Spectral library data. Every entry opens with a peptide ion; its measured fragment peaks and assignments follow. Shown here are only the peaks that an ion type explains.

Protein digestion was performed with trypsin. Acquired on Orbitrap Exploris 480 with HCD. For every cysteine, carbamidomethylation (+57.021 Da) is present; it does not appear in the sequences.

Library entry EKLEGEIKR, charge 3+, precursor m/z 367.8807
112.087(11) = immonium R-NH3
158.093(14) = y1-NH3
175.119(100) = y1
208.653(51) = y3²⁺
240.135(42) = b2-H2O
258.146(8) = b2
264.170(13) = y4-H2O²⁺
286.188(10) = y2-NH3
298.104(9) = EGE-H2O internal
301.685(35) = y5²⁺
303.214(77) = y2
316.114(13) = EGE internal
353.218(22) = b3-H2O
357.201(46) = y6-H2O²⁺
361.877(63) = prec-H2O³⁺
366.206(17) = y6²⁺
371.229(8) = b3
416.298(53) = y3
422.748(35) = y7²⁺
482.261(8) = b4-H2O
539.286(7) = b5-H2O
545.341(12) = y4
602.362(92) = y5
713.393(9) = y6-H2O
731.404(49) = y6
How sure: confident

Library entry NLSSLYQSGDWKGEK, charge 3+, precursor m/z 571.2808
129.102(25) = y1-H2O
130.086(11) = y1-NH3
136.076(72) = immonium Y
147.076(39) = SS-CO internal
147.113(15) = y1
159.092(10) = immonium W
173.128(15) = LS-CO internal
175.071(7) = SS internal
183.113(26) = LS-H2O internal
200.139(100) = a2
201.124(10) = LS internal
211.108(7) = b2-NH3
228.135(25) = b2
249.160(9) = LY-CO internal
258.146(4) = y2-H2O
270.145(31) = LSS-H2O internal
277.155(5) = LY internal
288.156(16) = LSS internal
292.129(13) = YQ internal
298.139(6) = b3-NH3
333.177(16) = y3
451.219(4) = SSLY internal
461.271(10) = y4
508.744(7) = y9-H2O²⁺
509.238(12) = y9-NH3²⁺
599.280(14) = y10²⁺
647.352(21) = y5
655.822(5) = y11²⁺
742.854(10) = y13²⁺
762.378(5) = y6
819.399(23) = y7
888.416(4) = y8-H2O
906.431(59) = y8
1016.480(6) = y9-H2O
1017.464(24) = y9-NH3
1034.491(19) = y9
1197.554(21) = y10
How sure: confident